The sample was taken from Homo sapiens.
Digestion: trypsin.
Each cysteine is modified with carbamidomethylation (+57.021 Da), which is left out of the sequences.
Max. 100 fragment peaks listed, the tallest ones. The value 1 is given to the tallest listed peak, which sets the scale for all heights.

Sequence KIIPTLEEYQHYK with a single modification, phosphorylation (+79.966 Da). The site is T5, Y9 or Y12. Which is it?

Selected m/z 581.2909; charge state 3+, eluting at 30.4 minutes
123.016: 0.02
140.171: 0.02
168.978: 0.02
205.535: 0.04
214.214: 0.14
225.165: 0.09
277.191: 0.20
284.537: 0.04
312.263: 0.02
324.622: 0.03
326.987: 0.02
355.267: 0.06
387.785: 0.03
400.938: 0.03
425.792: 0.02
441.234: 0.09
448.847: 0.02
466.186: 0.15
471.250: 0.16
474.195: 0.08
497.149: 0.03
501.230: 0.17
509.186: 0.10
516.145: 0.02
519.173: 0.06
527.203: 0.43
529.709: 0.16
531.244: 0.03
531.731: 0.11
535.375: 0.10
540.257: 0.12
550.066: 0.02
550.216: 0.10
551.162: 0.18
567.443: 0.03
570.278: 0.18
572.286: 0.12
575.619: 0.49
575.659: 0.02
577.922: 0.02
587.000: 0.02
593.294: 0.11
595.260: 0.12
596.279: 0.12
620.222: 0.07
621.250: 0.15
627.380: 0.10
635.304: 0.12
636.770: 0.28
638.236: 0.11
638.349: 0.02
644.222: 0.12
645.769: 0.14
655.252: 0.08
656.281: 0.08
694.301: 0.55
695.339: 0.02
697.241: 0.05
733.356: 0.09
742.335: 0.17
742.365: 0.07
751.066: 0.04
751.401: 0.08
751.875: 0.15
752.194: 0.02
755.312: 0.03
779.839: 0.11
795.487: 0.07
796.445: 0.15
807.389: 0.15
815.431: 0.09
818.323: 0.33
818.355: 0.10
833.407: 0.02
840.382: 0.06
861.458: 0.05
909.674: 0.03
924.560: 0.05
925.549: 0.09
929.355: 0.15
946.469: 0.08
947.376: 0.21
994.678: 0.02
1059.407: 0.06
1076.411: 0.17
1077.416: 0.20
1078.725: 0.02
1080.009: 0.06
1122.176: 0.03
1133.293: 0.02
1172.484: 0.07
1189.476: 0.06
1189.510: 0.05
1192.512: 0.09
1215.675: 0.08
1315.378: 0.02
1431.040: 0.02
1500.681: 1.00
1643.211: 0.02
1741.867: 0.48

The site is Y12: KIIPTLEEYQHY(ph)K. There is a fit between y3 at 527.203, y4 at 655.252 and b10 at 1215.675 and Y12, and none between y3 at 527.203, y4 at 655.252 and b10 at 1215.675 and Y9. Modification at Y12 explains y3 at 527.203, y5 at 818.323 and y6 at 947.376; modification at T5 does not.

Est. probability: 99%
Fragment assignments: 277.191 (b5 2+); 355.267 (b3); 441.234 (int(PTLE)); 474.195 (y6 2+); 527.203 (y3); 529.709 (y7-H2O 2+); 550.216 (int(EEYQ)); 570.278 (int(PTLEE)); 575.619 (parent-NH3 3+); 595.260 (y8 2+); 636.770 (y9-H2O 2+); 638.236 (y4-NH3); 645.769 (y9 2+); 655.252 (y4); 694.301 (y10 2+); 742.335 (y11-NH3 2+); 795.487 (b7); 807.389 (y12 2+); 818.323 (y5); 929.355 (y6-H2O); 947.376 (y6); 1076.411 (y7); 1077.416 (y7 iso1); 1172.484 (y8-NH3); 1189.476 (y8); 1215.675 (b10); 1500.681 (y11); 1741.867 (parent)